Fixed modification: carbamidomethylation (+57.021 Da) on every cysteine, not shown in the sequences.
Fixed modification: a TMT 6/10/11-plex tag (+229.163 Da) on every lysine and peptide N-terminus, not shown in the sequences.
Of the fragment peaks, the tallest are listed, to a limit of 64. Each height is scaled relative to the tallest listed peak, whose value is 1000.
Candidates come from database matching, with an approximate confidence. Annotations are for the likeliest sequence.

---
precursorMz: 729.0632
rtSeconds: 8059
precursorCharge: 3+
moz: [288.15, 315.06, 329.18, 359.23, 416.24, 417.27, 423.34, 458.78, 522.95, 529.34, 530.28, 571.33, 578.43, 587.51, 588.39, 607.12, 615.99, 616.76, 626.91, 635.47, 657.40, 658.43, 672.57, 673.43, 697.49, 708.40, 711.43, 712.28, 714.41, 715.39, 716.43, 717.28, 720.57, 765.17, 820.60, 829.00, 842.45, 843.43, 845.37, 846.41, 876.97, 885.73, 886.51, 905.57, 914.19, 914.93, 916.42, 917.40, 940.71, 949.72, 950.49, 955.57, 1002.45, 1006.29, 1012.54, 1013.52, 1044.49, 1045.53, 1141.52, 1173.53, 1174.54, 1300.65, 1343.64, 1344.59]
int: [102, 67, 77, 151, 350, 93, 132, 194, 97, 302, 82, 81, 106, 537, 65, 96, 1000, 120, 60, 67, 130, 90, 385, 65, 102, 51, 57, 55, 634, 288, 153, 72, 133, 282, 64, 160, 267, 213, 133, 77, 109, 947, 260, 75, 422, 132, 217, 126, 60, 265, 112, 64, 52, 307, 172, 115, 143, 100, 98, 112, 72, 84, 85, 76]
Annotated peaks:
* 288.15 = y(2)
* 329.18 = b(1)
* 359.23 = y(3)
* 416.24 = y(4)
* 417.27 = y(4) 13C
* 423.34 = b(6)++
* 522.95 = b(8)++
* 529.34 = y(5)
* 530.28 = y(5) 13C
* 571.33 = y(11)++
* 578.43 = b(9)-H2O++
* 587.51 = b(9)++
* 615.99 = b(10)++
* 635.47 = y(12)++
* 657.40 = y(6)
* 672.57 = b(11)++
* 714.41 = y(7)
* 715.39 = y(7) 13C
* 765.17 = b(13)++
* 829.00 = b(14)++
* 842.45 = y(8)
* 845.37 = b(6)
* 846.41 = b(6) 13C
* 885.73 = b(15)++
* 914.19 = b(16)++
* 916.42 = b(7)
* 917.40 = b(7) 13C
* 940.71 = b(17)-H2O++
* 949.72 = b(17)++
* 955.57 = y(9)
* 1006.29 = b(18)++
* 1012.54 = y(10)
* 1013.52 = y(10) 13C
* 1044.49 = b(8)
* 1045.53 = b(8) 13C
* 1141.52 = y(11)
* 1173.53 = b(9)
* 1174.54 = b(9) 13C
* 1343.64 = b(11)
* 1344.59 = b(11) 13C
Peptide: VTGTQEAQEGLQGQLGALR
P(correct): 0.99
PTMs: only the fixed ones
Formula: C89[13C]4H158N27[15N]O32
Precursor error: -1.1 ppm
Matched intensity: 78%
Measured neutral mass: 2184.168 Da

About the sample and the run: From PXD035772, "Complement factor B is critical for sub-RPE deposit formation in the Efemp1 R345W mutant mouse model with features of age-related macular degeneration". Taxonomy: Mus musculus. Enzymatic digestion was performed using trypsin. Which instrument and fragmentation? Orbitrap Fusion Lumos and CID. Fragment masses are of low resolution, good to about 0.5 m/z.